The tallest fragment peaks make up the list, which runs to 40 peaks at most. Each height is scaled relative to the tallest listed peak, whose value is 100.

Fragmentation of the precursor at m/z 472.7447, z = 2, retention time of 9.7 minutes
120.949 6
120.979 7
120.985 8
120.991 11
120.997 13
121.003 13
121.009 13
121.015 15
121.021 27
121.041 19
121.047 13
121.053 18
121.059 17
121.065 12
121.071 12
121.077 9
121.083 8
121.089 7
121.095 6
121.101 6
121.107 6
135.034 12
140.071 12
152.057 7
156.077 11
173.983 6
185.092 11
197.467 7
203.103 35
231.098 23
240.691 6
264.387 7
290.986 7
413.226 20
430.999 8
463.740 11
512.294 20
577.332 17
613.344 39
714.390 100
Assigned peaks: y(1) (156.08), a(2) (203.10), b(2) (231.10), y(3) (413.23), prec-H2O^2 (463.74), y(4) (512.29), y(5) (613.34), y(6) (714.39)
Proposed peptide: TETTVTRH (very high)
PTMs: none; Calculated monoisotopic mass: 943.4723 Da; Error: +2.7 ppm; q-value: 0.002; Organism: Homo sapiens; Neutral mass: 943.475 Da; Order not shown by the fragments: T1-E2, T6-R7

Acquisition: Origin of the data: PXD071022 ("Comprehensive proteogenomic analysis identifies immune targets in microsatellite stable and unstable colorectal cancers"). The sample is from Homo sapiens. Experimental condition: material: primary tumor tissue (large intestine); clinical group: colorectal adenocarcinoma; extract: HLA class I peptides (W6/32 immunoprecipitation). The peptides under study were measured in the absence of a protease digestion step. Spectrometer: Orbitrap Ascend.